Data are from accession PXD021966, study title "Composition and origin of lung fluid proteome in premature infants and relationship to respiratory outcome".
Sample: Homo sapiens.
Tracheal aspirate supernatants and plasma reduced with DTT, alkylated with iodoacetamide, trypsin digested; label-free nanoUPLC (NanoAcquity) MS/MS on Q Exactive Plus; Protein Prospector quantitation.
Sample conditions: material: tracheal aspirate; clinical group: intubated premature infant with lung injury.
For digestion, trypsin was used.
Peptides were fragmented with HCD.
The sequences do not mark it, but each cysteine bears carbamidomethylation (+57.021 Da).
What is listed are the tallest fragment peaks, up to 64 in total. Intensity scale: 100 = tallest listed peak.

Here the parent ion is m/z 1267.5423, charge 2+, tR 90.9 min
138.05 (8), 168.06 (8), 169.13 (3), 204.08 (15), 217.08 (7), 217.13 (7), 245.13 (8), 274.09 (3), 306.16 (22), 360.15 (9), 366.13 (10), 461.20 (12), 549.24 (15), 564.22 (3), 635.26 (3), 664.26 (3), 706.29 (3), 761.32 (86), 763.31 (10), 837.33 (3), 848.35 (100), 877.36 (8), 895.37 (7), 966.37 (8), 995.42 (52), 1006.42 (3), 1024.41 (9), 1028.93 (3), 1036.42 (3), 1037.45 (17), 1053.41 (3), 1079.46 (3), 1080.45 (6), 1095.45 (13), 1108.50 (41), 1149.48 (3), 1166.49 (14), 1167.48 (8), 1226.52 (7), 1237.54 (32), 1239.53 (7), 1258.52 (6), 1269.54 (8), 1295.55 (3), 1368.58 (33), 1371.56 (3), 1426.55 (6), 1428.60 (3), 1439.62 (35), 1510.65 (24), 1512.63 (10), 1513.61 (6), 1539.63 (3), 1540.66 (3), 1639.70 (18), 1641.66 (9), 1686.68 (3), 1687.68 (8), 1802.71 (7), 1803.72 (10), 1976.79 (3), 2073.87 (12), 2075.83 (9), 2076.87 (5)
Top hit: LMDTPSSYEAAMELFSPDQDMR
Probability correct: 99%
Alternative assignments: -
PTMs: none | Formula: C107H164N26O39S3 | Error: -4.4 ppm | Explained intensity: 74% | Cleavages seen: 15 of 21 | Organism: Homo sapiens | Measured neutral mass: 2533.070 Da | Termini: one end was not made by the enzyme | Stretches of unproven order: L1-M2, P5-Y8, Q19-D20, M21-R22
Fragment ions:
mz,ion
848.35,y7
761.32,y6
995.42,y8
1108.50,y9
1439.62,y12
1368.58,y11
1237.54,y10
1510.65,y13
306.16,y2
1639.70,y14
1037.45,y18++
549.24,y4
1166.49,b11
1095.45,b10
2073.87,y18
461.20,b4
1024.41,b9
360.15,b3
877.36,b8-H2O
245.13,b2
217.13,a2
895.37,b8
217.08,internal DT
1258.52,p-H2O++
635.26,internal PSSYEA
1006.42,b9-H2O
564.22,internal PSSYE
1079.46,y19-NH3++
664.26,y5
1028.93,y18-NH3++